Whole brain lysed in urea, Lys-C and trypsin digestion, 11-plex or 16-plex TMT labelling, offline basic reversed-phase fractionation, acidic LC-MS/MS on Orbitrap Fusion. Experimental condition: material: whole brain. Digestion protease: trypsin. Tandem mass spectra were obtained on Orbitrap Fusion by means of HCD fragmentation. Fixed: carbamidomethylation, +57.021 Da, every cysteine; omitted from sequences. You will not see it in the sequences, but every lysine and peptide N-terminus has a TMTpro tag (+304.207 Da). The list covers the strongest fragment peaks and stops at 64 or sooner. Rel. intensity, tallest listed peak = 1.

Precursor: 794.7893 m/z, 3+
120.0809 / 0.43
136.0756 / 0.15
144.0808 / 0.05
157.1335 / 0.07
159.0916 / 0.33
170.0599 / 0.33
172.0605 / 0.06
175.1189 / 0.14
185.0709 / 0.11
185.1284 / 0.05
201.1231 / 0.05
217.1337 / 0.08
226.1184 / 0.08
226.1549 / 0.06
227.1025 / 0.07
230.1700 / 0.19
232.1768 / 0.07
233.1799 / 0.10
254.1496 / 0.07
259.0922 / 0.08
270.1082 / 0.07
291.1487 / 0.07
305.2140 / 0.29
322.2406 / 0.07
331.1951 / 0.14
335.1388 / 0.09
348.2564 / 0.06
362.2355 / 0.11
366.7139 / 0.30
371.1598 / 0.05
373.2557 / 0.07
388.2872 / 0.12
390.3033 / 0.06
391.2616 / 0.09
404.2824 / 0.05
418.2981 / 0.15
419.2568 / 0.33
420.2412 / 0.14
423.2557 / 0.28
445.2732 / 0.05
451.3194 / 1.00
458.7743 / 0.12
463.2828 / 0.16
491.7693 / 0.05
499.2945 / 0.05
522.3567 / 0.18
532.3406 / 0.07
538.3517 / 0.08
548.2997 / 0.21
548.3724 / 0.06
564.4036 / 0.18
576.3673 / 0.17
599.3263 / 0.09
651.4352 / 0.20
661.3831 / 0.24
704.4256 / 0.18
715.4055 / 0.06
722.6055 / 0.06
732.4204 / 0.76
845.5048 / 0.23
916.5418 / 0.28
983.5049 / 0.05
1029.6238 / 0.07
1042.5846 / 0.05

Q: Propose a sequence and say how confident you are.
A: DQLALAIGTLGENMSLK (99%)

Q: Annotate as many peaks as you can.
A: {"451.3194": "y1", "732.4204": "b4", "305.2140": "whole tag", "916.5418": "b6", "661.3831": "b3", "845.5048": "b5", "548.2997": "b2", "651.4352": "y3", "704.4256": "a4", "564.4036": "y2", "420.2412": "b1", "1029.6238": "b7"}

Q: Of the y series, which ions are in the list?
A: y1, y2 and y3.

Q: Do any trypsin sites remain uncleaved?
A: No, none.

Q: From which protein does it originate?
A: Elongation factor Ts, mitochondrial (Tsfm, Q9QYU2), residues 183 to 199.

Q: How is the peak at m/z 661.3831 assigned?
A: m/z 661.3831 corresponds to b3, i.e. the first 3 residues (DQL), charge 1+.